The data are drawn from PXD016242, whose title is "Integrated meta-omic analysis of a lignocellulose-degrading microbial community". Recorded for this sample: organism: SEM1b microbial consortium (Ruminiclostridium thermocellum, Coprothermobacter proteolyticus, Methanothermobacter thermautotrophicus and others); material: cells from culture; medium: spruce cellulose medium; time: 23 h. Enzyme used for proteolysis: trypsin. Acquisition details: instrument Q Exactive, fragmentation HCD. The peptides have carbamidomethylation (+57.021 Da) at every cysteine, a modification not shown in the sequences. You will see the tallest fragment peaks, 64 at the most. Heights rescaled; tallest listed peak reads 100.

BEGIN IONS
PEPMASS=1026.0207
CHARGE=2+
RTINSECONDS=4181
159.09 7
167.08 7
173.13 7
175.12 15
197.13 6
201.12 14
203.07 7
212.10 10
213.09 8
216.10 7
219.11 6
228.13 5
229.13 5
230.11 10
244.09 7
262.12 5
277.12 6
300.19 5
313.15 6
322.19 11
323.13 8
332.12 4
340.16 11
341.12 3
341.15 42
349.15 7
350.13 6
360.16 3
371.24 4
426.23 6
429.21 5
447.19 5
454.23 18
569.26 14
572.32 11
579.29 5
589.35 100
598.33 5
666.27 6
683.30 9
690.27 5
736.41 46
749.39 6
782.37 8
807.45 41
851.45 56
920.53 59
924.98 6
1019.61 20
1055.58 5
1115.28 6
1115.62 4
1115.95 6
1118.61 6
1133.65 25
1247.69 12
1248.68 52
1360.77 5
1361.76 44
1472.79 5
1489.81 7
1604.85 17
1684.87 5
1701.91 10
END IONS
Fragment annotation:
y1 175.12
y2 322.19
y5 589.35
y6 736.41
y7 807.45
y8 920.53
y9 1019.61
y10 1133.65
y11 1248.68
y12 1361.76
y13 1489.81
y14 1604.85
y15 1701.91
y15 2+ 851.45
y16 2+ 924.98
b2 203.07
b3 350.13
b4 447.19
b6 690.27
y5-NH3 572.32
y13-NH3 1472.79
y15-NH3 1684.87
b3-H2O 332.12
PN(+0.98) internal 213.09
N(+0.98)Q-CO internal 216.10
AF internal 219.11
N(+0.98)Q internal 244.09
PN(+0.98)Q internal 341.15
DFP internal 360.16
PN(+0.98)QI internal 454.23
PN(+0.98)QIN(+0.98) internal 569.26
PN(+0.98)QIN(+0.98)N internal 683.30
First choice: SDFPN(+0.98)QIN(+0.98)NVLAFPGIFR [0.85]; else SDFPNQ(+0.98)IN(+0.98)NVLAFPGIFR [0.10]
The fragments leave the site open.
Modifications: deamidation on N5 and deamidation on N8; Molecular formula: C95H139N23O28; Intensity explained: 76%; Cleavages seen: 14 of 17; Neutral mass: 2050.027 Da; Residues whose order the peaks leave open: S1-D2, P14-I16